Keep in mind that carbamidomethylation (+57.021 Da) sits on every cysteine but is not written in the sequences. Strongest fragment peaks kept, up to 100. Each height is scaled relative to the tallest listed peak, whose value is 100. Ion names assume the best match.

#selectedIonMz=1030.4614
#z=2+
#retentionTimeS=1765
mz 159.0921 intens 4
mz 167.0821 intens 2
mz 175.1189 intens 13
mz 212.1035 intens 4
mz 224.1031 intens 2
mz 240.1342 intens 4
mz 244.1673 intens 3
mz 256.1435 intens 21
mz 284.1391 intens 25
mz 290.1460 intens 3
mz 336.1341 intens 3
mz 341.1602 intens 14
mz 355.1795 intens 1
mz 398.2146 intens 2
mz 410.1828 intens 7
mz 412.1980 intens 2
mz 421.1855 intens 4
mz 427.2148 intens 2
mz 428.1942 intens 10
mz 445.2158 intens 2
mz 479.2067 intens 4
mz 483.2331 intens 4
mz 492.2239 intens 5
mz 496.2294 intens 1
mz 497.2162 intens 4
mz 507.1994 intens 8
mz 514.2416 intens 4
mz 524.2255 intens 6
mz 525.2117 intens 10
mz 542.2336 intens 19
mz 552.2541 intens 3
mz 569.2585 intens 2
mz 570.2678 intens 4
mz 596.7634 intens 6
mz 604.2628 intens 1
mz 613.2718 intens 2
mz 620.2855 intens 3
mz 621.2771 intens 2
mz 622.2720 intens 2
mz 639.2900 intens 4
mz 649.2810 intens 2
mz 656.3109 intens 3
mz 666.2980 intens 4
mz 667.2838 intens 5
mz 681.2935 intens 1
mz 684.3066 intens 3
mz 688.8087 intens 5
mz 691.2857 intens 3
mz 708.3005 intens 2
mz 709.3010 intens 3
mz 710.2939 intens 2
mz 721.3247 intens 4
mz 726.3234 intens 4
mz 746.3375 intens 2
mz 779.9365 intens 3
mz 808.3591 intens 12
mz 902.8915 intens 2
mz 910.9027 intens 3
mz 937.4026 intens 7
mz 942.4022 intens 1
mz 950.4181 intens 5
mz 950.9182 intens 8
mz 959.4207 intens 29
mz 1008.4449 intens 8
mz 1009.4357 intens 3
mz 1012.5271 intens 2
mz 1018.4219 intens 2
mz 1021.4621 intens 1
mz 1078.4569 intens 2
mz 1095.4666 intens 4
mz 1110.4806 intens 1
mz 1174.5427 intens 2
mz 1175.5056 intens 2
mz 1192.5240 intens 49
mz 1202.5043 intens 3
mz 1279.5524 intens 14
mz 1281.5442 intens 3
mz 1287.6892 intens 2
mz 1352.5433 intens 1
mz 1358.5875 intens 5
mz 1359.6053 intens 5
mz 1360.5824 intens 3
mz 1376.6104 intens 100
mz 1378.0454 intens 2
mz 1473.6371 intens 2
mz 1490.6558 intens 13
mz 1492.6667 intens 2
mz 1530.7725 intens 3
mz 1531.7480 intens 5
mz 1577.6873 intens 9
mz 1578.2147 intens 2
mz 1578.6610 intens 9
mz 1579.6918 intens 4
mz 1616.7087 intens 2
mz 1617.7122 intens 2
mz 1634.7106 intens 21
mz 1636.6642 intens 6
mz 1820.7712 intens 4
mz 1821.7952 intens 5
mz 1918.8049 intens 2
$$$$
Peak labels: y1+ = 175.1189 | y2+ = 290.1460 | y3+ = 421.1855 | y4+ = 492.2239 | y5+ = 620.2855 | y6+ = 721.3247 | y7+ = 808.3591 | y8+ = 937.4026 | y9+ = 1008.4449 | y10+ = 1095.4666 | y11+ = 1192.5240 | y11++ = 596.7634 | y12+ = 1279.5524 | y13+ = 1376.6104 | y13++ = 688.8087 | y14+ = 1490.6558 | y15+ = 1577.6873 | y16+ = 1634.7106 | y17+ = 1820.7712 | y17++ = 910.9027 | y18++ = 959.4207 | b3+ = 240.1342 | b5+ = 483.2331 | b6+ = 570.2678 | b7+ = 684.3066 | y10-NH3+ = 1078.4569 | y11-NH3+ = 1175.5056 | y13-H2O+ = 1358.5875 | y14-NH3+ = 1473.6371 | y16-H2O+ = 1616.7087 | y18-H2O++ = 950.4181 | y18-NH3++ = 950.9182 | b6-H2O+ = 552.2541 | b7-H2O+ = 666.2980 | b7-NH3+ = 667.2838 | a7+ = 656.3109 | precursor-H2O++ = 1021.4621 | int NP = 212.1035 | int PW-CO = 256.1435 | int PW = 284.1391 | int PWG = 341.1602 | int APWG = 412.1980 | int PWGS = 428.1942 | int PWGSN = 542.2336 | int PSPSAE = 569.2585 | int PWGSNP = 639.2900 | Imm-W = 159.0921 | y16-H2O+ iso1 = 1617.7122
Sequences that fit:
1. AAPWGSNPSPSAESTQAMDR	99%
Modifications: none; Formula: C85H130N26O32S; Calculated mass: 2058.9065 Da; Share of listed intensity explained: 75%; Bond coverage: 18 of 19; Protein: Dedicator of cytokinesis protein 7 (DOCK7, Q96N67); Location: 938-957; Organism: Homo sapiens; Precursor neutral mass: 2058.908 Da

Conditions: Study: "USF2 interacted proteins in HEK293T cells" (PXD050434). Sample: Homo sapiens. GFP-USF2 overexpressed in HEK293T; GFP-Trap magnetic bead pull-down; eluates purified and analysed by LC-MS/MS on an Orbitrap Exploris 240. The protease here was trypsin. The measurements used Orbitrap Exploris 240 as the mass spectrometer and HCD for fragmentation.